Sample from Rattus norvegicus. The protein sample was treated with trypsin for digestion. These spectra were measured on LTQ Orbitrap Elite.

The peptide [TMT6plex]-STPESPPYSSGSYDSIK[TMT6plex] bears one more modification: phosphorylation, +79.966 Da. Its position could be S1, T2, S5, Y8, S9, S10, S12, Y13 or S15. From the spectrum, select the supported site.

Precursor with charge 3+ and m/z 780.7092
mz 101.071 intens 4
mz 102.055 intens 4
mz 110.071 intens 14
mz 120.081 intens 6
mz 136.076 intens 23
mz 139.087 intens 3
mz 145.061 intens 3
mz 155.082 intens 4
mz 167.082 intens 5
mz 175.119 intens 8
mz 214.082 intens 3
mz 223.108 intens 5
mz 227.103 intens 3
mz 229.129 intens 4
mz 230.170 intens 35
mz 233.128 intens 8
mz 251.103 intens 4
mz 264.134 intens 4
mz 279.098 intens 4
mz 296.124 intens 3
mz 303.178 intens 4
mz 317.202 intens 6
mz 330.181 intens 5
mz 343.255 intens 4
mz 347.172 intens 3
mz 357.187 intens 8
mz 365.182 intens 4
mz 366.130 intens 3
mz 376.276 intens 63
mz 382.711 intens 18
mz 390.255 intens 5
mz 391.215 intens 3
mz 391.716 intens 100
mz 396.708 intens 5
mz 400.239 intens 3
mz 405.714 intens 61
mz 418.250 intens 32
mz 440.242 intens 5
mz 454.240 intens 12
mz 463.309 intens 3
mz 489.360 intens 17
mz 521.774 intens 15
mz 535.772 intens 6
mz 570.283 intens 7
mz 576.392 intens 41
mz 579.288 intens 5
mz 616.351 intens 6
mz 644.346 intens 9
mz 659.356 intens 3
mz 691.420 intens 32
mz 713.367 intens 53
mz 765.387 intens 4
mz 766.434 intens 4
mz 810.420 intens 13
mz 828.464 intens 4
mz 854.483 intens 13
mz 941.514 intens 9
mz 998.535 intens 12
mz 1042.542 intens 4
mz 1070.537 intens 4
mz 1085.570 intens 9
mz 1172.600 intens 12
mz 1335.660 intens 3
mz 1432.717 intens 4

Localized to S5: [TMT6plex]-STPES[Phospho]PPYSSGSYDSIK[TMT6plex]. Take b2 at 418.250 and b4 at 644.346: this evidence fits S5 and not T2. On the basis of y12²⁺ at 765.387, y10 at 1335.660 and y11 at 1432.717, the site that fits is S5, not Y8. b1 at 317.202, b2 at 418.250 and b4 at 644.346 can be explained by S5 but not by S1.

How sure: high
Marked peaks:
102.055	Imm-E
136.076	Imm-Y
145.061	int SG
223.108	int YS-CO
227.103	int PE
230.170	tag ion
251.103	int YS
279.098	int YD
317.202	b1
366.130	int SYD
376.276	y1
390.255	a2
400.239	b2-H2O
418.250	b2
489.360	y2
576.392	y3
616.351	a4
644.346	b4
691.420	y4
713.367	b5-H3PO4
765.387	y12²⁺
810.420	b6-H3PO4
854.483	y5
941.514	y6
998.535	y7
1070.537	b8-H3PO4
1085.570	y8
1172.600	y9
1335.660	y10
1432.717	y11